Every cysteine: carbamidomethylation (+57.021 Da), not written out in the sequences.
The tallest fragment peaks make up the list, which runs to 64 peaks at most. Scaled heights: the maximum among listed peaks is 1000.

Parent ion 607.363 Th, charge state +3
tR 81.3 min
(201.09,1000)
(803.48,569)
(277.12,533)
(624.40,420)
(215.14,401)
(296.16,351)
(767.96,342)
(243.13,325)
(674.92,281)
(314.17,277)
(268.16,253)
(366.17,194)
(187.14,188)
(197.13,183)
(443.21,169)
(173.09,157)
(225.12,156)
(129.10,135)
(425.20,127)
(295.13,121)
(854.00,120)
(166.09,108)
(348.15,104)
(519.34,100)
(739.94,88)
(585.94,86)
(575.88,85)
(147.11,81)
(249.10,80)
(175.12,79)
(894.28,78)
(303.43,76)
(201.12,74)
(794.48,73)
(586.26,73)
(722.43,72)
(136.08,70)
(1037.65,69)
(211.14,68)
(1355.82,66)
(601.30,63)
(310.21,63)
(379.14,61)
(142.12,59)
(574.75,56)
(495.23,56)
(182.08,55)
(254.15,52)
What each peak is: 175.12 (y1); 1037.65 (y10); 519.34 (y10 2+); 575.88 (y11 2+); 624.40 (y12 2+); 674.92 (y13 2+); 767.96 (y15 2+); 803.48 (y16 2+); 854.00 (y17 2+); 215.14 (b2); 794.48 (y16-H2O 2+); 197.13 (b2-H2O); 268.16 (b3-H2O); 187.14 (a2); 310.21 (internal PIV)
Likeliest peptide: LTAGETPIVVAPVAAVRR (probable, 90%)
Calculated monoisotopic mass: 1819.0680 Da; Explained intensity: 39%; Bond coverage: 8 of 17; Source protein: Transcription-repair-coupling factor (mfd, A0ABN3ZH94); Protein positions: 110-127; Order taken from the database: G4-E5, V9-R17

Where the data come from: Biological source: Bacillus atrophaeus ATCC 9372. Shotgun proteomics was used to catalogue the proteome of Bacillus atrophaeus spores, a biological indicator used to test decontamination procedures. Four spore protein samples were analysed. The sample: strain: ATCC 9372; material: spores; extract: SDS-PAGE single band, trypsin digest. Digestion protease: trypsin. Acquired on Q Exactive HF.